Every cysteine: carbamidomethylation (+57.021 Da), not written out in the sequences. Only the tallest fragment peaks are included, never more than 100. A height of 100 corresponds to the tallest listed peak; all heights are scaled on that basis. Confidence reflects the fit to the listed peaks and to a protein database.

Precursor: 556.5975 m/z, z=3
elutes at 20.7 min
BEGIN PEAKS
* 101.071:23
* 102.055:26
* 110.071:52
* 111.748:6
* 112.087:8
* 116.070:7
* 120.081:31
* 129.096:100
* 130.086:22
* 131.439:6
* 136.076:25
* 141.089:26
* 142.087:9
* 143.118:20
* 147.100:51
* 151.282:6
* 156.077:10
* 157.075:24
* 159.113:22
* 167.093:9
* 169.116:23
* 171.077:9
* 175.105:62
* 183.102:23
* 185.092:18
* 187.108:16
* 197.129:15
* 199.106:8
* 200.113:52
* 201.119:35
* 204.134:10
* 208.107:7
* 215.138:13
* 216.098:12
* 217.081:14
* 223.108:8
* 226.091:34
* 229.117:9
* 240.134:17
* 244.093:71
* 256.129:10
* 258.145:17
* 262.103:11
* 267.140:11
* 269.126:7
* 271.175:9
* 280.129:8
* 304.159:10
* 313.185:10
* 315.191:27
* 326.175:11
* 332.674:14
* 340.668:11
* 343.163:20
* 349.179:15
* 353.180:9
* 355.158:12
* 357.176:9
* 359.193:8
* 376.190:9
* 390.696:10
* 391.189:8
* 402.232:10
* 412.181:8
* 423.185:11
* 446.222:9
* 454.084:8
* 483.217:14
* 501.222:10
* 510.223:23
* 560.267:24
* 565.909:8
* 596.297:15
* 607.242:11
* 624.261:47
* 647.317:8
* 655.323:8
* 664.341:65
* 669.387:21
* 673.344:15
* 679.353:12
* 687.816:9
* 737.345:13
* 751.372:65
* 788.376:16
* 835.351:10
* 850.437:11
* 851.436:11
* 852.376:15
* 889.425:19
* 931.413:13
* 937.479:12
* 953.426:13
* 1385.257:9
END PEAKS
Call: EKDQLTTDLNSM[Oxidation]EK
Chance of being right: 99%
Mods: oxidation on M12 | Molecular formula: C67H114N18O29S | Calculated mass: 1666.7720 Da | Precursor error: -0.8 ppm | Source protein: Transforming acidic coiled-coil-containing protein 3 (TACC3, Q9Y6A5) | Location: 707-720 | Neutral mass: 1666.771 Da
Identified fragments:
  101.071 immonium Q
  102.055 a1
  130.086 y1-NH3
  240.134 b2-H2O
  258.145 b2
  349.179 b6-H2O++
  355.158 b3-H2O
  359.193 y3-CH4SO
  423.185 y3
  446.222 y4-CH4SO
  483.217 b4-H2O
  501.222 b4
  510.223 y4
  560.267 y5-CH4SO
  596.297 b5-H2O
  607.242 y5-NH3
  624.261 y5
  687.816 b12-H2O++
  737.345 y6
  788.376 y7-CH4SO
  835.351 y7-NH3
  852.376 y7
  889.425 y8-CH4SO
  953.426 y8

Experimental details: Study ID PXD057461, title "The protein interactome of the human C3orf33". Species of origin: Homo sapiens. For digestion, trypsin was used. The mass spectrometer used for acquisition was Q Exactive.